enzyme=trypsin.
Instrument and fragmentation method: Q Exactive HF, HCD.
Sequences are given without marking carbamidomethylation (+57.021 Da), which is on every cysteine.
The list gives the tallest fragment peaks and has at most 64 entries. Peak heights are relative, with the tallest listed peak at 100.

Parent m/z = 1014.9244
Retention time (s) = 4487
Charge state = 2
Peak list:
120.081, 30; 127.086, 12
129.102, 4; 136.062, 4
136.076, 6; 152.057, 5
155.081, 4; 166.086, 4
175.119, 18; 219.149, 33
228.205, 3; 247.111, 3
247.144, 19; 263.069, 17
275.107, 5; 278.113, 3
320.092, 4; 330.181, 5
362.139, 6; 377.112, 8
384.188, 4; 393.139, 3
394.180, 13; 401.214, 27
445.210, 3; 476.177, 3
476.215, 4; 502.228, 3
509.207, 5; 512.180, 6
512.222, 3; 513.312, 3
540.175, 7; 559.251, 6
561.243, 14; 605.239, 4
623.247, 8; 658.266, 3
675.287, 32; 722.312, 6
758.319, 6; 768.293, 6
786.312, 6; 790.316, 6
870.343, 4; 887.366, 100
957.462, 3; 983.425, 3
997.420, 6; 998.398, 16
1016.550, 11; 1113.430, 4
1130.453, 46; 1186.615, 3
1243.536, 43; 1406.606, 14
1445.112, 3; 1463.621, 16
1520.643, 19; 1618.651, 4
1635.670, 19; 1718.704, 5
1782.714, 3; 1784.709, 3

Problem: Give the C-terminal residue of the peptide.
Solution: R, that is, arginine.

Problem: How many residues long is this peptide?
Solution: 17 residues.

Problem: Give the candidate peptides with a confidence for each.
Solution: FVM[Oxidation]DGGYLDQPDNCPER - 99%

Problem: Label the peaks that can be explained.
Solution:
- immonium F, 120.081
- immonium Y, 136.076
- y1, 175.119
- a2, 219.149
- internal VM[Oxidation], 247.111
- b2, 247.144
- internal M[Oxidation]D, 263.069
- internal GGY, 278.113
- internal M[Oxidation]DG, 320.092
- b3-CH4SO, 330.181
- internal VM[Oxidation]D, 362.139
- internal M[Oxidation]DGG, 377.112
- y3-NH3, 384.188
- internal DGGY, 393.139
- b3, 394.180
- y3, 401.214
- b4-CH4SO, 445.210
- b5-CH4SO, 502.228
- b4, 509.207
- b6-CH4SO, 559.251
- y4, 561.243
- b6-H2O, 605.239
- b6, 623.247
- y5-NH3, 658.266
- y5, 675.287
- b7-CH4SO, 722.312
- a7, 758.319
- b7, 786.312
- y6, 790.316
- y7-NH3, 870.343
- y7, 887.366
- y8-H2O, 997.420
- y8-NH3, 998.398
- y9-NH3, 1113.430
- y9, 1130.453
- y10, 1243.536
- y11, 1406.606
- y12, 1463.621
- y13, 1520.643
- y14-NH3, 1618.651
- y14, 1635.670
- y15-CH4SO, 1718.704
- y15, 1782.714

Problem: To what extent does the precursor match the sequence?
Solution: That is an error of -0.5 ppm, since the calculated m/z is 1014.9249.

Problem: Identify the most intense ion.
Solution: m/z 887.366 is assigned as y7, that is, the last 7 residues (PDNCPER), charge 1+.

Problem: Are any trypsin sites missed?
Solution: Missed sites: 0.

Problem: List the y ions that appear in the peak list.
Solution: y1, y3, y4, y5, y6, y7, y9, y10, y11, y12, y13, y14 and y15.